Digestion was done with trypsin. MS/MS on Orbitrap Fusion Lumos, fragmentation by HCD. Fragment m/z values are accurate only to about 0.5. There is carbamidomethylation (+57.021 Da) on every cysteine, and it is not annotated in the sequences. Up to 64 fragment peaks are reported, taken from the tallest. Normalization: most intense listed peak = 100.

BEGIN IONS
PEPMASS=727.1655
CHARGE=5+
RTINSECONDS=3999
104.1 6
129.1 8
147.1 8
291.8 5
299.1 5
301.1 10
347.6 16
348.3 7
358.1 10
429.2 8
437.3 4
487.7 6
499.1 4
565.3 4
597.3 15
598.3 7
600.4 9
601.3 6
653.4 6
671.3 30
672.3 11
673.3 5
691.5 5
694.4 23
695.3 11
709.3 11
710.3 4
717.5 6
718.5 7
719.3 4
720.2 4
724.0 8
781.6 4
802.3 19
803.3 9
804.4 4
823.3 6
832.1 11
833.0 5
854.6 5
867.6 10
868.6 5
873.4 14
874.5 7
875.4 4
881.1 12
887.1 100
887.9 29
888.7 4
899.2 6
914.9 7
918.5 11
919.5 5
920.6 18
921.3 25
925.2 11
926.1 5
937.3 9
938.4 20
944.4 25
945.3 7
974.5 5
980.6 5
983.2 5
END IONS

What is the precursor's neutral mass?
The expression (m/z − 1.00728) × 5 evaluates to 3630.791 Da.

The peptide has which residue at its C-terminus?
K, lysine.

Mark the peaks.
147.1 -> y1+ | 358.1 -> y4+ | 429.2 -> y5+ | 597.3 -> y7+ | 299.1 -> y7++ | 694.4 -> y8+ | 347.6 -> y8++ | 823.3 -> y9+ | 938.4 -> y10+ | 832.1 -> y16++ | 867.6 -> y17++ | 925.2 -> y18++ | 887.1 -> y26+++ | 920.6 -> y27+++ | 944.4 -> y28+++ | 600.4 -> b6+ | 671.3 -> b7+ | 802.3 -> b8+ | 873.4 -> b9+ | 437.3 -> b9++ | 974.5 -> b10+ | 487.7 -> b10++ | 937.3 -> b27+++ | 921.3 -> y10-NH3+ | 653.4 -> b7-H2O+ | 301.1 -> y3+ or a3+ | 104.1 -> Imm-M | 598.3 -> y7+ isotope | 672.3 -> b7+ isotope | 695.3 -> y8+ isotope | 803.3 -> b8+ isotope | 874.5 -> b9+ isotope

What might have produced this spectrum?
KAEVTAAMATPARPGTTEDATERPLQDEPPAAGPGK, probability 0.99

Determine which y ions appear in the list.
y1, y4, y5, y7, y8, y9, y10, y16, y17, y18, y26, y27 and y28.

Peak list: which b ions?
b6, b7, b8, b9, b10 and b27.

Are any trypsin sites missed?
The enzyme failed to cut after K1, giving a count of 1.